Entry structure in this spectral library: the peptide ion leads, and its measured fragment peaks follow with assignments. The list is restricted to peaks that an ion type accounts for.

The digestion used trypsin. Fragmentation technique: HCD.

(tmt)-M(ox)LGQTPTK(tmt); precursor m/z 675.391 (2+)
<pre>
230.169 = 40 = tag ion
376.273 = 14 = y1
377.203 = 7 = b1
426.288 = 8 = b2-CH4SO
462.292 = 1 = a2
477.320 = 4 = y2
483.309 = 8 = b3-CH4SO
556.362 = 1 = y3-H2O
574.372 = 55 = y3
611.367 = 20 = b4-CH4SO
643.392 = 100 = precursor-CH4SO^2+
658.392 = 2 = y4-NH3
712.413 = 17 = b5-CH4SO
776.409 = 2 = b5
786.449 = 3 = y5-NH3
803.476 = 3 = y5
860.496 = 14 = y6
910.512 = 3 = b7-CH4SO
973.580 = 11 = y7
</pre>
Match confidence: 99%

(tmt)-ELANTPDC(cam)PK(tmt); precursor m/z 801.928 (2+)
<pre>
230.169 = 100 = tag ion
331.216 = 20 = a1
359.211 = 51 = b1
373.114 = 4 = int(PDC(cam))
376.273 = 30 = y1
444.299 = 13 = a2
472.294 = 33 = b2
473.325 = 62 = y2
515.335 = 5 = a3
543.330 = 29 = b3
615.344 = 4 = y3-H2O
629.378 = 8 = a4
633.354 = 49 = y3
657.372 = 41 = b4
740.407 = 5 = b5-H2O
748.378 = 5 = y4
758.418 = 28 = b5
792.918 = 5 = precursor-H2O^2+
793.413 = 8 = precursor-NH3^2+
845.432 = 56 = y5
946.478 = 13 = y6
970.497 = 24 = b7
1060.520 = 10 = y7
1102.532 = 7 = a8
1130.528 = 7 = b8
1131.559 = 9 = y8
1244.643 = 7 = y9
</pre>
Match confidence: 99%